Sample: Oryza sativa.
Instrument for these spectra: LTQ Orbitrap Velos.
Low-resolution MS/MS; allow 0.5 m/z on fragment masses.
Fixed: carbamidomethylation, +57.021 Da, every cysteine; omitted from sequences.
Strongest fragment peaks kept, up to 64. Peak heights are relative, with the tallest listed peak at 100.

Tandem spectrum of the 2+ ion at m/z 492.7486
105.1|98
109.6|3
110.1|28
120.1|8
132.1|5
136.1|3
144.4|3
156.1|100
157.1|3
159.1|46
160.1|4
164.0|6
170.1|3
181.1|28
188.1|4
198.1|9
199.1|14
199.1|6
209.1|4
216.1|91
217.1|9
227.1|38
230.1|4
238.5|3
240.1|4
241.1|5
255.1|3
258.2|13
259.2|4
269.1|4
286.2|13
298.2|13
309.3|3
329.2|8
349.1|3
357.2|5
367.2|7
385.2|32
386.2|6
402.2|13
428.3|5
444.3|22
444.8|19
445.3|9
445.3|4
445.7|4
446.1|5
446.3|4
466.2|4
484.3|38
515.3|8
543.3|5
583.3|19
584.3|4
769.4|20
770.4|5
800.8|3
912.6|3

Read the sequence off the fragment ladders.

The precursor, m/z 492.7486 with charge state 2+, has neutral mass 983.483 Da.

From a start of water plus a proton (19.018), the y ions read from the C-terminal end:
y1 156.1: +137.1 = H
y2 255.1: +99.0 = V
y3 402.2: +147.1 = F
y4 515.3: +113.1 = L/I
Last y ion to MH+: 469.2 = a gap, not read here

b ions, from the N-terminus, starting at a proton (1.007):
b? 357.2: +356.2 = a gap, not read here
b? 583.3: +226.1 = a gap, perhaps E + P, or L/I + L/I
From the last b ion to the whole peptide (MH+ - H2O): 383.2 = a gap, not read here

Across the two ladders, b 357.2 to the complement of y 515.3: 113.0 = L/I

So far the sequence reads (356.2 Da)LLFVH, with masses in place of the unread parts. L stands for leucine or isoleucine, which have the same mass.

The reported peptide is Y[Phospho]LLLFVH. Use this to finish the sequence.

Y[Phospho]L accounts for the 356.2 gap (calc. 356.114).
The whole peptide comes to 983.488 Da, against 983.483 measured.

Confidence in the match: 0.95
Annotation: y1 (156.1); a1 (216.1); immonium H (110.1); b4 (583.3); y3 (402.2); y4++ (258.2); y4 (515.3); immonium F (120.1); a2 (329.2); b2 (357.2); b4 13C (584.3); y2 (255.1)